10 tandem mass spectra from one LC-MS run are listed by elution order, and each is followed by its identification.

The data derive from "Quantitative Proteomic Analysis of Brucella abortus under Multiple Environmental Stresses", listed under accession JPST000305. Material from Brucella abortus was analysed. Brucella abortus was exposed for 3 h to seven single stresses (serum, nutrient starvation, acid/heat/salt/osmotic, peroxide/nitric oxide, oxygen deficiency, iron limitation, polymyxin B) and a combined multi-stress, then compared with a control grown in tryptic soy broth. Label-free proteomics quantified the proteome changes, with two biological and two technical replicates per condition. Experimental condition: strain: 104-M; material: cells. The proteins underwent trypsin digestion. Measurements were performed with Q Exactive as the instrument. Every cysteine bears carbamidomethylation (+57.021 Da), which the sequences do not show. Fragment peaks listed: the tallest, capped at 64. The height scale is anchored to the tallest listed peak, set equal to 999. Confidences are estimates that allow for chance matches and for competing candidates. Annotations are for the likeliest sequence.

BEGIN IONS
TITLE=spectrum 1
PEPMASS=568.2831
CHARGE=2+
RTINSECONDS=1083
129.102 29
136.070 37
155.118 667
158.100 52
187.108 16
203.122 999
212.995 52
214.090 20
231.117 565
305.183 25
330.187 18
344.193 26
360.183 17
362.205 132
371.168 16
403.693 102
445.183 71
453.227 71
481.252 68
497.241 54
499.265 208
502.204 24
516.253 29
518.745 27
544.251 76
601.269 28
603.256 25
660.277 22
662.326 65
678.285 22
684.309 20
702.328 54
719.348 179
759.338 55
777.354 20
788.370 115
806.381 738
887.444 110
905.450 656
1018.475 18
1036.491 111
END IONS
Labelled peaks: 305.183: y3 +TGK, 362.205: y4 +G, 499.265: y5 +H, 662.326: y6 +Y, 719.348: y7 +G, 360.183: y7^2, 806.381: y8 +S, 403.693: y8^2, 905.450: y9 +V, 453.227: y9^2, 1036.491: y10 +M, 518.745: y10^2, 231.117: b2 +VM, 330.187: b3 +V, 129.102: y1-H2O, 187.108: y2-NH3, 344.193: y4-H2O, 481.252: y5-H2O, 702.328: y7-NH3, 788.370: y8-H2O, 887.444: y9-H2O, 1018.475: y10-H2O, 203.122: a2, 445.183: SGYH internal
ID: VMVSGYHGTGK - 99%
Modifications: none | Molecular formula: C49H78N14O15S | Share of listed intensity explained: 78% | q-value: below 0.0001 | Protein match: Cobaltochelatase subunit CobS (BruAb1_1997, Q57AN5)

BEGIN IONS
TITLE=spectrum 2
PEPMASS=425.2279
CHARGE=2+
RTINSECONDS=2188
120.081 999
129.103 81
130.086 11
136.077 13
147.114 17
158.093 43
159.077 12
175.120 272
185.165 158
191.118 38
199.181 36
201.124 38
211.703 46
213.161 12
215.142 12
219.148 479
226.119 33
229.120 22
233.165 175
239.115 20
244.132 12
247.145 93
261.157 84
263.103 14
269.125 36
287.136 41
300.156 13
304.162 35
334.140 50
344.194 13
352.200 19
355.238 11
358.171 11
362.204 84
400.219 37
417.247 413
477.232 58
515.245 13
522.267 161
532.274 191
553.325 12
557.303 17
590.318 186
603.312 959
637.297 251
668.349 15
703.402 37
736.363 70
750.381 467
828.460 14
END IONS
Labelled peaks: 175.120: y1 +R, 304.162: y2 +E, 417.247: y3 +L, 532.274: y4 +D, 603.312: y5 +A, 750.381: y6 +F, 247.145: b2 +VF, 158.093: y1-NH3, 287.136: y2-NH3, 400.219: y3-NH3, 515.245: y4-NH3, 219.148: a2, 201.124: DL-CO internal, 229.120: DL internal, 300.156: ADL internal, 334.140: FAD internal, 120.081: immonium F
ID: VFADLER - 99%
Modifications: none | Molecular formula: C38H60N10O12 | Share of listed intensity explained: 70% | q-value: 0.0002 | Protein match: 5-aminolevulinate synthase (hemA, Q57F39)

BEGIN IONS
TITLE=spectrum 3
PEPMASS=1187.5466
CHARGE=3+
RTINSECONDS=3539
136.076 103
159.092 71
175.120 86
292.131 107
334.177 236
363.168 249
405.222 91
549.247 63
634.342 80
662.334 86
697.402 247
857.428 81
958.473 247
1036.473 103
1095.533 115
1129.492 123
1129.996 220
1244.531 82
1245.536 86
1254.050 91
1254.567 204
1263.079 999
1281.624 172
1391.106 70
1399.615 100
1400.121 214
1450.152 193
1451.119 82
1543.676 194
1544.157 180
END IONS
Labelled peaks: 175.120: y1 +R, 697.402: y7, 857.428: y8 +C, 958.473: y9 +T, 1095.533: y10 +H, 1281.624: y11 +W, 1129.492: y19^2, 1263.079: y22^2 +PGL, 1399.615: y25^2 +SAD, 1450.152: y26^2 +T, 334.177: b3 +IGY, 662.334: b6 +AAW, 1036.473: b10, 1254.050: y22-H2O^2, 1254.567: y22-NH3^2, 1391.106: y25-NH3^2, 292.131: GYA internal, 363.168: GYAA internal, 405.222: PGLH internal, 136.076: immonium Y, 159.092: immonium W, 1129.996: y19^2+i, 1400.121: y25^2+i
ID: IGYAAWTSADPGLHYNTTMNDWHTCPSAGPIR - 90%
Modifications: only the fixed ones | Molecular formula: C157H226N44O48S2 | Share of listed intensity explained: 85% | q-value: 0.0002 | Protein match: Vitamin B12-dependent ribonucleotide reductase (BruAb1_1048, Q57D87)

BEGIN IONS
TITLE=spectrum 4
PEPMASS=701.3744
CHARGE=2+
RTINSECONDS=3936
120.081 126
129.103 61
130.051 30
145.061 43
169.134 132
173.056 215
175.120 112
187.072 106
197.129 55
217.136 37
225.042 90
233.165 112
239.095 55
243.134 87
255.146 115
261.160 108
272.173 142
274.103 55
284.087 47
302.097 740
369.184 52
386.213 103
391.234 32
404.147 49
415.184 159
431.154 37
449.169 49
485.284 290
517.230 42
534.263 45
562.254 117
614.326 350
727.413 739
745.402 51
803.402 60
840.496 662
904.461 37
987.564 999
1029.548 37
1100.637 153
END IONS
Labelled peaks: 175.120: y1 +R, 272.173: y2 +P, 386.213: y3 +N, 485.284: y4 +V, 614.326: y5 +E, 727.413: y6 +L, 840.496: y7 +I, 987.564: y8 +F, 1100.637: y9 +I, 173.056: b2 +DG, 302.097: b3 +E, 415.184: b4 +I, 562.254: b5 +F, 255.146: y2-NH3, 369.184: y3-NH3, 284.087: b3-H2O, 145.061: a2, 274.103: a3, 187.072: GE internal, 233.165: IF-CO internal, 243.134: EI internal, 261.160: IF internal, 120.081: immonium F
ID: DGEIFILEVNPR - 99%
Modifications: none | Molecular formula: C63H100N16O20 | Share of listed intensity explained: 86% | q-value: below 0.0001 | Protein match: Carbamoyl phosphate synthase large chain (carB, Q57C24)

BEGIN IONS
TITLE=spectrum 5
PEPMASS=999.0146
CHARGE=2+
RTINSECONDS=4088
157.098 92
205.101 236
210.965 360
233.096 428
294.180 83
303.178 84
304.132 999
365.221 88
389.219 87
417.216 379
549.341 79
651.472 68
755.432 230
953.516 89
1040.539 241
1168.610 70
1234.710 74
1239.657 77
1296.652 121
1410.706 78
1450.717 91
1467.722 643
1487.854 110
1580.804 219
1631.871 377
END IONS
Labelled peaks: 294.180: y2 +FK, 365.221: y3 +A, 549.341: y5 +AL, 953.516: y8 +EFQ, 1040.539: y9 +S, 1168.610: y10 +Q, 1239.657: y11 +A, 1296.652: y12 +G, 1410.706: y13 +N, 1467.722: y14 +G, 1580.804: y15 +I, 233.096: b2 +TM, 304.132: b3 +A, 417.216: b4 +I, 1450.717: y14-NH3, 205.101: a2, 389.219: a4
ID: TMAIIGNGAQSEFQALAFK - 99%
Modifications: none | Molecular formula: C89H141N23O27S | Share of listed intensity explained: 74% | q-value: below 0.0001 | Protein match: Ornithine cyclodeaminase (ocd, Q59175)

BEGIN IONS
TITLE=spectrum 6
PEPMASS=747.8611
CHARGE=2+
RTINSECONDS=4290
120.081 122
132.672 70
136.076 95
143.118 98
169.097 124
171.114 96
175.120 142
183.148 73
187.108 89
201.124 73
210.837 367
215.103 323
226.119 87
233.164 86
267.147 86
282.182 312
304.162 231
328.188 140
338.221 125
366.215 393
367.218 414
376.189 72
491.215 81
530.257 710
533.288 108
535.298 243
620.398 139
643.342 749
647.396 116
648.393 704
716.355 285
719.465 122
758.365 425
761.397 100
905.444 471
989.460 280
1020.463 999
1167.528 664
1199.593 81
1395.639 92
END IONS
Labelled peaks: 175.120: y1 +R, 304.162: y2 +E, 530.257: y4 +PE, 643.342: y5 +L, 758.365: y6 +D, 905.444: y7 +F, 1020.463: y8 +D, 1167.528: y9 +F, 1395.639: y11 +DL, 215.103: b2 +VD, 328.188: b3 +L, 187.108: a2, 376.189: DLF internal, 491.215: DLFD internal, 120.081: immonium F
ID: VDLFDFDLPEER - 99%
Modifications: none | Molecular formula: C68H99N15O23 | Share of listed intensity explained: 53% | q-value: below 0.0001 | Protein match: S-adenosylmethionine:tRNA ribosyltransferase-isomerase (queA, Q57D45)

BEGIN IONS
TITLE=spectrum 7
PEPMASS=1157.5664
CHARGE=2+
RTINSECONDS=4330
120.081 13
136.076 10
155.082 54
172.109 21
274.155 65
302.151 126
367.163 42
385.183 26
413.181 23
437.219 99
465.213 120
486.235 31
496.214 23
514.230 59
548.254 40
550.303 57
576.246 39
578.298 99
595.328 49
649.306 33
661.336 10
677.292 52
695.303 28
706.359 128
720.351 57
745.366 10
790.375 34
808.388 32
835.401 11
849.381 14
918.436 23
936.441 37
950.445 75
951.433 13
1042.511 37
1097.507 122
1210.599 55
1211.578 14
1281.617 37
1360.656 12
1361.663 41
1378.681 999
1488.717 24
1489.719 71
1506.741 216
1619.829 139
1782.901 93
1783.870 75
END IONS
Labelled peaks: 548.254: y4, 649.306: y5 +T, 720.351: y6 +A, 849.381: y7 +E, 950.445: y8 +T, 1097.507: y9 +F, 1210.599: y10 +L, 1281.617: y11 +A, 1378.681: y12 +P, 1506.741: y13 +Q, 1619.829: y14 +L, 1782.901: y15 +Y, 1042.511: y18^2 +PGF, 695.303: b6, 808.388: b7 +L, 936.441: b8 +Q, 1360.656: y12-H2O, 1361.663: y12-NH3, 1488.717: y13-H2O, 1489.719: y13-NH3, 745.366: y13-NH3^2, 367.163: b4-H2O, 514.230: b5-H2O, 677.292: b6-H2O, 790.375: b7-H2O, 918.436: b8-H2O, 155.082: PG internal, 302.151: PGF internal, 465.213: PGFY internal, 578.298: PGFYL internal, 706.359: PGFYLQ internal, 120.081: immonium F, 136.076: immonium Y
ID: ETPGFYLQPALFTEATNQMR - 99%
Modifications: none | Molecular formula: C104H156N26O32S | Share of listed intensity explained: 84% | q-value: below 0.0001 | Protein match: Aldehyde dehydrogenase family protein (BruAb1_0205, Q57FH0)

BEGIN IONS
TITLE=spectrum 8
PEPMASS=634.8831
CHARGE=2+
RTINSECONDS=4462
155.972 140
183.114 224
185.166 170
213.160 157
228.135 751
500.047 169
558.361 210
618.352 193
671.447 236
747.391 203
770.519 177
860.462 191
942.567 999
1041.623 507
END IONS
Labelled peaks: 558.361: y5, 671.447: y6 +L, 770.519: y7 +V, 942.567: y9 +GD, 1041.623: y10 +V, 228.135: b3 +GAV, 185.166: VL-CO internal, 213.160: VL internal
ID: GAVVGDVLANLLK - 90%
Modifications: none | Molecular formula: C57H101N15O17 | Share of listed intensity explained: 74% | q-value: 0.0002 | Protein match: Arginine--tRNA ligase (argS, Q57DN0)

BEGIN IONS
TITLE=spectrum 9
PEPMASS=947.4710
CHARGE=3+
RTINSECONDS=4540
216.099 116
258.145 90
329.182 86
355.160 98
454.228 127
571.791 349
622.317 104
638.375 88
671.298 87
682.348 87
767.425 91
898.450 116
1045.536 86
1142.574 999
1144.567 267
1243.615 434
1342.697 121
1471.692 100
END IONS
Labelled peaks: 638.375: y6, 767.425: y7 +E, 898.450: y8 +M, 1045.536: y9 +F, 1142.574: y10 +P, 571.791: y10^2, 1243.615: y11 +T, 622.317: y11^2, 1342.697: y12 +V, 258.145: b3 +TGV, 671.298: b7-H2O, 216.099: TN internal, 329.182: GAVT internal, 355.160: PQE internal, 454.228: PQEV internal
ID: TGVESTNPQEVLDGAVTPFMEAALAHR - 90%
Modifications: none | Molecular formula: C122H194N34O42S | Share of listed intensity explained: 87% | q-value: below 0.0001 | Protein match: Peptide chain release factor 2 (prfB, Q57DJ3)

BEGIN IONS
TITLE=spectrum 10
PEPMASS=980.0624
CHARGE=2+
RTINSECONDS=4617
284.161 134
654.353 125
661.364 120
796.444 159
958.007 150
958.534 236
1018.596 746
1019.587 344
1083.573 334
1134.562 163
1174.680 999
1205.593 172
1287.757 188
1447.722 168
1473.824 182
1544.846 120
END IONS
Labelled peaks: 1018.596: y10, 1174.680: y12 +GV, 1287.757: y13 +L, 1473.824: y15 +DA, 1544.846: y16 +A, 284.161: b3-H2O, 654.353: b7-H2O
ID: LSTIADALGVSTATVSLALR - 90%
Modifications: none | Molecular formula: C85H151N23O29 | Share of listed intensity explained: 57% | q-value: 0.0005 | Protein match: Hypothetical transcriptional regulator (BruAb2_0250, Q579J8)